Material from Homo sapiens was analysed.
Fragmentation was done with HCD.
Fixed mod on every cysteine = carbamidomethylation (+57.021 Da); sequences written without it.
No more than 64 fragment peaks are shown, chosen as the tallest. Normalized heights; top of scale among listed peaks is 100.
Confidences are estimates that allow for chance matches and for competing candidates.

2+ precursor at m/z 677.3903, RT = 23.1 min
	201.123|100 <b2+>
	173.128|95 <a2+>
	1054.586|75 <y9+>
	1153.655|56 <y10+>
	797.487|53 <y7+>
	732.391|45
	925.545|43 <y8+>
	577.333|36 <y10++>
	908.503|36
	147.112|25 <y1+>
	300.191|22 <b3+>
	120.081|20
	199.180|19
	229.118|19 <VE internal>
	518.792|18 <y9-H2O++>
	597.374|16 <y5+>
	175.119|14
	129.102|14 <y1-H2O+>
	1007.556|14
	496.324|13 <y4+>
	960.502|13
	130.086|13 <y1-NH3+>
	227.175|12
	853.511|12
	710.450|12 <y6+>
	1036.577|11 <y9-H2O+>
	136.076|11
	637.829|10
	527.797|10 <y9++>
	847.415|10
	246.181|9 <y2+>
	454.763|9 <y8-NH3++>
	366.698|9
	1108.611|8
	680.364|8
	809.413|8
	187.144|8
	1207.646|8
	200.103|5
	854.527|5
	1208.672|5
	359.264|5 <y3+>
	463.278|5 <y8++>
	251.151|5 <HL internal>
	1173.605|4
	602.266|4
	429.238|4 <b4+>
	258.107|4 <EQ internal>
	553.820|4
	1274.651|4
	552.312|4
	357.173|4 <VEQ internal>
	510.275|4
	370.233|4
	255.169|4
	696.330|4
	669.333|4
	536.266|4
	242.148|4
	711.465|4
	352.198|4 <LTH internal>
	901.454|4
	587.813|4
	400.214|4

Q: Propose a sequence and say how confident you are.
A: SIVEQSLTHLVK
Confidence: 0.99

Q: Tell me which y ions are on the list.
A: y1, y2, y3, y4, y5, y6, y7, y8, y9 and y10.

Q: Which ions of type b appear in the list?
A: b2, b3 and b4.

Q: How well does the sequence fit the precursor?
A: -0.2 ppm, based on a calculated m/z of 677.3905.

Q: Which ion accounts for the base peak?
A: The signal at m/z 201.123 is annotated b2+: the first 2 residues (SI), charge 1+.